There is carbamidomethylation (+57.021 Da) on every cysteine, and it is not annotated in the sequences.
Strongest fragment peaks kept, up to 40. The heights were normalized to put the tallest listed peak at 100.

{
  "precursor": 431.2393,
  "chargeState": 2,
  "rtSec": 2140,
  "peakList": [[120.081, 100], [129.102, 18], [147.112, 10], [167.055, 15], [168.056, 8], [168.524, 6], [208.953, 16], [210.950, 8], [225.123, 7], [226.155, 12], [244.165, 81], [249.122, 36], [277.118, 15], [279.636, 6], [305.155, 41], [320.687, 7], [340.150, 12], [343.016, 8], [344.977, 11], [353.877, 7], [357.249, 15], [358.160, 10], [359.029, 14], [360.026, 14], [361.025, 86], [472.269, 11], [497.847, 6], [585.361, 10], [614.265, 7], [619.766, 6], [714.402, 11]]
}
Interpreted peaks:
immonium F	120.081
y1-H2O	129.102
y1	147.112
y2-H2O	226.155
y2	244.165
a2	249.122
b2	277.118
int. EID-H2O	340.150
y3	357.249
int. EID	358.160
y5	585.361
y6	714.402
Candidates:
- FEIDLPK [0.98]
Calculated mass: 860.4644 Da; Precursor mass error: -0.4 ppm; Bonds covered: 5 of 6; Neutral mass: 860.464 Da; Residues whose order the peaks leave open: I3-D4

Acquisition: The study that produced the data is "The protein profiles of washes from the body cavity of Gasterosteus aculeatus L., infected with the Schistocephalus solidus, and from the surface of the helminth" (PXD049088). Organisms in this study: Gasterosteus aculeatus and Schistocephalus solidus. Sample details: setting: wild-caught, freshwater lake. The proteins underwent trypsin digestion. Instrument | Q Exactive HF-X.